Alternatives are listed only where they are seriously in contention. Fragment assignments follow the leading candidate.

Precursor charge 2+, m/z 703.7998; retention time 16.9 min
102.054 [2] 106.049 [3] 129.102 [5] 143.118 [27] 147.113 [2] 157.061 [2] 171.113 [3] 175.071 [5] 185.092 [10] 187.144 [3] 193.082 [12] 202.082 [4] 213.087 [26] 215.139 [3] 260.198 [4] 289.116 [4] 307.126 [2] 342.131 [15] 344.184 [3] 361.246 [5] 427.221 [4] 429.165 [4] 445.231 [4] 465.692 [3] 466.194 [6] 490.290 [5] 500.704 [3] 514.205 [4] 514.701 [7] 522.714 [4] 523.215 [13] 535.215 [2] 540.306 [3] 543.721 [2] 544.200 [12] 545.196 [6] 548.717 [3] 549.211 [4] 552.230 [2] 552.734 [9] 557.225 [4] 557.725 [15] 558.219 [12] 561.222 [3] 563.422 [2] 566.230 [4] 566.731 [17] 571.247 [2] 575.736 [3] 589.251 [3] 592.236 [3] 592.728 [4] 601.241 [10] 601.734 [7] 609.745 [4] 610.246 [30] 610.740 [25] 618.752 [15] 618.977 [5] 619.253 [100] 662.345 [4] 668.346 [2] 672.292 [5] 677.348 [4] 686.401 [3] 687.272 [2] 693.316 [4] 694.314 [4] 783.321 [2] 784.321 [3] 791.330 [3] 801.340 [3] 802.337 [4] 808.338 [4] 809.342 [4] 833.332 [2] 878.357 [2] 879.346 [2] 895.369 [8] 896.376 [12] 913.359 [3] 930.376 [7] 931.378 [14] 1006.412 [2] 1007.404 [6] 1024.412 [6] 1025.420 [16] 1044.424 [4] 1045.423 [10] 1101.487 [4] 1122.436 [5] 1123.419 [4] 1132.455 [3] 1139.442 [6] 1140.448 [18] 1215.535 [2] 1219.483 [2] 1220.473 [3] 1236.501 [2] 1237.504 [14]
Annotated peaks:
610.246 → y11-NH3++
143.118 → a2
618.752 → y11++
193.082 → y2
895.369 → y8
1024.412 → y9
1139.442 → y10
175.071 → y2-H2O
808.338 → y7
693.316 → y6
289.116 → y3-H2O
609.745 → y11-H2O++
171.113 → b2
561.222 → y10-H2O++
106.049 → y1
1236.501 → y11
1006.412 → y9-H2O
307.126 → y3
1219.483 → y11-NH3
102.054 → immonium E
Leading candidate: GLPDESDKEENSS, 0.99
Modifications: none
Precursor mass error: +0.4 ppm
Matched intensity: 20%
Backbone bonds with an ion: 9 of 12
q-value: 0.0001
Source protein: Large ribosomal subunit protein uL22c (rpl22, P23408)
Residues: 192-204
Organism: Pisum sativum
Residues the ladder does not order: G1-L2, K8-E10

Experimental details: The sample was taken from Lathyrus oleraceus. Pea chloroplasts were lysed, and membranes were separated on discontinuous then continuous sucrose gradients. Fractions were TCA-precipitated, gel-loaded and digested in-gel with trypsin. Peptides were run by nano-LC-MS/MS on a CSH C18 column with an Orbitrap Eclipse and searched with Mascot. The sample: material: chloroplast membrane fraction; extract: sucrose gradient membrane fraction, in-gel tryptic digest. Enzyme used for proteolysis: trypsin. These spectra were measured on Orbitrap Eclipse.